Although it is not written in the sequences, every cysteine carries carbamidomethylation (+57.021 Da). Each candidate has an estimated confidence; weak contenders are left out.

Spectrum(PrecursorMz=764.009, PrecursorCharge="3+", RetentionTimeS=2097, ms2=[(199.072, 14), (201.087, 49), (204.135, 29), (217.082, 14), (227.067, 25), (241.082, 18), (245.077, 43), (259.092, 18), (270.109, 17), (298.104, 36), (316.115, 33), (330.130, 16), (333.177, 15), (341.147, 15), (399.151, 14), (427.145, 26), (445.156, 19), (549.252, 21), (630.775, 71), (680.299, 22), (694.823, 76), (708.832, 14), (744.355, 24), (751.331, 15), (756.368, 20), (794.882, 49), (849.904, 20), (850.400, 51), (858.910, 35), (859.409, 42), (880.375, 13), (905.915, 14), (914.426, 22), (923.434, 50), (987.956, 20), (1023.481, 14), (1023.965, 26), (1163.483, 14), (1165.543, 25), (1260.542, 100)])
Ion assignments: 204.135 -> y2, 333.177 -> y3, 549.252 -> y5, 680.299 -> y6, 751.331 -> y7, 880.375 -> y8, 1163.483 -> y11, 1260.542 -> y12, 630.775 -> y12 2+, 694.823 -> y13 2+, 744.355 -> y14 2+, 794.882 -> y15 2+, 858.910 -> y16 2+, 923.434 -> y17 2+, 987.956 -> y18 2+, 1023.481 -> y19 2+, 245.077 -> b2, 316.115 -> b3, 445.156 -> b4, 849.904 -> y16-H2O 2+, 850.400 -> y16-NH3 2+, 914.426 -> y17-H2O 2+, 227.067 -> b2-H2O, 298.104 -> b3-H2O, 427.145 -> b4-H2O, 217.082 -> a2, 201.087 -> AE internal, 241.082 -> EE-H2O internal, 259.092 -> EE internal, 330.130 -> AEE internal, 859.409 -> y16 2+ iso1
Suggested sequence: EDAEEQTVKPGPEEAMSEEGK
Probability: 0.99
Next best: none
Molecular formula: C93H148N24O41S | Share of listed intensity explained: 86% | Cleavages seen: 15 of 20 | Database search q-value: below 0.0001 | Protein's organism: Mus musculus

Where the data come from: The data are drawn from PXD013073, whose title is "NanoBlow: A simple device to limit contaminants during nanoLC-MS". Organism(s): Mus musculus. Recorded for this sample: material: brain tryptic digest; dose: 100 ng peptide injected. Proteins were cut into peptides with trypsin. Peptides were fragmented with HCD and the spectra were recorded on Q Exactive.